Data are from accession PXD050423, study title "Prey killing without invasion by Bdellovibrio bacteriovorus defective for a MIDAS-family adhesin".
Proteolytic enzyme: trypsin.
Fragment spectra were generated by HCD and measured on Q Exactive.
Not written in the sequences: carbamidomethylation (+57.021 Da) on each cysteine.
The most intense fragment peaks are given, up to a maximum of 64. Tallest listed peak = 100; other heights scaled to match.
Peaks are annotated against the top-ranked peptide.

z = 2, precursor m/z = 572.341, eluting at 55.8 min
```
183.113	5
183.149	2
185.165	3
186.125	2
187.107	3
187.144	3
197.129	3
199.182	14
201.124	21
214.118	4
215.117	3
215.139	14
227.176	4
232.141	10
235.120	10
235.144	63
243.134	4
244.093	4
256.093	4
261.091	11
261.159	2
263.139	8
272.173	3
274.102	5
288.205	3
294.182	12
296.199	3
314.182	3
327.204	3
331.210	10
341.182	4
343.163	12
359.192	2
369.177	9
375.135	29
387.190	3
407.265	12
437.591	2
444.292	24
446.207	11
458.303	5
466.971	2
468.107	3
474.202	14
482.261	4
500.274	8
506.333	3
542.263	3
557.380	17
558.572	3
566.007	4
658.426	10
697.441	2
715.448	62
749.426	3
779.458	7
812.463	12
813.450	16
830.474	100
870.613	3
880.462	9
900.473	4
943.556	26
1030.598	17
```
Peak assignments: 232.141: y2+, 331.210: y3+, 444.292: y4+, 557.380: y5+, 658.426: y6+, 715.448: y7+, 830.474: y8+, 943.556: y9+, 1030.598: y10+, 201.124: b2+, 215.117: y2-NH3+, 314.182: y3-NH3+, 697.441: y7-H2O+, 812.463: y8-H2O+, 813.450: y8-NH3+, 183.113: b2-H2O+, 296.199: b3-H2O+, 187.144: internal TI-CO, 197.129: internal TI-H2O, 199.182: internal II-CO, 215.139: internal TI, 227.176: internal II, 256.093: internal N(+0.98)GT-H2O, 274.102: internal N(+0.98)GT, 387.190: internal LN(+0.98)GT
Suggested sequence: LSLN(+0.98)GTIIVGR
Chance of being right: 99%
Formula: C50H90N14O16; Matched intensity: 57%; Bond coverage: 9 of 10; Observed mass: 1142.667 Da; Order not shown by the fragments: G10-R11